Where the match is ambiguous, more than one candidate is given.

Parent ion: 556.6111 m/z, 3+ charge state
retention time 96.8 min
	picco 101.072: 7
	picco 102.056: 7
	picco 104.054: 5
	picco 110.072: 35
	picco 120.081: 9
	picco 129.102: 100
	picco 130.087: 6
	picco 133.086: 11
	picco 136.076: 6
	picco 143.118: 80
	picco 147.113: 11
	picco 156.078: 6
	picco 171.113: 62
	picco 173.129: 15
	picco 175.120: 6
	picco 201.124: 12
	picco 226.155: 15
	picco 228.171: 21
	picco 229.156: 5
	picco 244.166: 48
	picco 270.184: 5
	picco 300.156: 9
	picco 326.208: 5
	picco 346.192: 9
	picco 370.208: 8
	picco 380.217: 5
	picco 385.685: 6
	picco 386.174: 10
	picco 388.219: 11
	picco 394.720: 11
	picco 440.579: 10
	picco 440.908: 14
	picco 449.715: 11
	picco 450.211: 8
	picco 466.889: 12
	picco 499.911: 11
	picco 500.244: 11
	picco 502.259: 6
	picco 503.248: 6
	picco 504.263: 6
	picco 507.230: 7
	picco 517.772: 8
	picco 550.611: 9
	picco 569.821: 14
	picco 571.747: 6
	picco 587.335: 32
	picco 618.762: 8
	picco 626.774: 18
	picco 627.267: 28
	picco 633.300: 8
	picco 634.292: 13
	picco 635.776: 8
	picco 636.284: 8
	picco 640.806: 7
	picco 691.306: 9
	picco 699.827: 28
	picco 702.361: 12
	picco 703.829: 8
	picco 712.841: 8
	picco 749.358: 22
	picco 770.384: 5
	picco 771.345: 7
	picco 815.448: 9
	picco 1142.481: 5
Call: AVVKQENGAHMN[Deamidated]GSPK
Confidence: confident
Theoretical neutral mass: 1666.8097 Da
Intensity explained: 73%
Cleavages seen: 12 of 15
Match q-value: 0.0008
Taxon: Marchantia polymorpha
Peak annotations: 101.072 (immonium Q), 102.056 (immonium E), 104.054 (immonium M), 110.072 (immonium H), 129.102 (y(1)-H2O), 130.087 (y(1)-NH3), 143.118 (a(2)), 147.113 (y(1)), 171.113 (b(2)), 226.155 (y(2)-H2O), 228.171 (VK internal), 244.166 (y(2)), 270.184 (b(3)), 370.208 (y(4)-H2O), 386.174 (y(7)(2+)), 388.219 (y(4)), 450.211 (y(9)(2+)), 466.889 (y(13)(3+)), 499.911 (y(14)(3+)), 500.244 (KQEN internal), 503.248 (y(5)), 507.230 (y(10)(2+)), 517.772 (b(10)(2+)), 550.611 (prec-H2O(3+)), 571.747 (y(11)(2+)), 626.774 (y(12)-H2O(2+)), 627.267 (y(12)-NH3(2+)), 634.292 (y(6)), 635.776 (y(12)(2+)), 636.284 (y(12)(2+)+i), 640.806 (b(12)(2+)), 691.306 (y(13)-NH3(2+)), 699.827 (y(13)(2+)), 703.829 (b(14)-H2O(2+)), 712.841 (b(14)(2+)), 749.358 (y(14)(2+)), 771.345 (y(7)), 1142.481 (y(11))

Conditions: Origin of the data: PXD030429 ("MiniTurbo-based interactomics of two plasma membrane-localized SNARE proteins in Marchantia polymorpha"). The sample derives from Marchantia polymorpha. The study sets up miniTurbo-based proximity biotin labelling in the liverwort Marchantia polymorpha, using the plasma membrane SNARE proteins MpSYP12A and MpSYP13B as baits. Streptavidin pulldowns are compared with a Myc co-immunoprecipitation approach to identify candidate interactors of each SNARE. Digestion protease: trypsin. Run on Q Exactive, fragmented with HCD.